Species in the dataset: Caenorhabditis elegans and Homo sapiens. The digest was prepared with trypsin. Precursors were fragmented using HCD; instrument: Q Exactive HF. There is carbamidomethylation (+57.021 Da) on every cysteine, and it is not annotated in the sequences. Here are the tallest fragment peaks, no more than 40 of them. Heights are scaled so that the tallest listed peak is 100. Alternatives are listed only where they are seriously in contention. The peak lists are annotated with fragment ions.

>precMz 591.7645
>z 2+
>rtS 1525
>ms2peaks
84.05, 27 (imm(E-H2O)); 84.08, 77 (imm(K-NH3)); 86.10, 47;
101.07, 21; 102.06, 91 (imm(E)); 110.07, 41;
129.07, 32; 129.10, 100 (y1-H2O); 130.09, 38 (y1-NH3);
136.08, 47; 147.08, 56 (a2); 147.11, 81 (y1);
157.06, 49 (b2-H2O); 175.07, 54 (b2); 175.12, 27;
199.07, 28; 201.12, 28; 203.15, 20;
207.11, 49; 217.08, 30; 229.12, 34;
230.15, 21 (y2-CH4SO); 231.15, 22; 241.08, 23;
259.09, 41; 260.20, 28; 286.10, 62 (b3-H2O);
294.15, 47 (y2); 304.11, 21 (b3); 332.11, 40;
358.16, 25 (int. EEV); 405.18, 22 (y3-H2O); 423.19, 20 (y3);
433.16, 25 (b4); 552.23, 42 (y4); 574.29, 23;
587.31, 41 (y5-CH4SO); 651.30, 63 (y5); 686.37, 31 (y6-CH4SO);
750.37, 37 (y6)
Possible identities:
- SSEEVVEEM[Oxidation]K, 99%
Molecular formula: C47H79N11O22S
Calculated mass: 1181.5122 Da
Backbone bonds with an ion: 8 of 9
Order taken from the database: none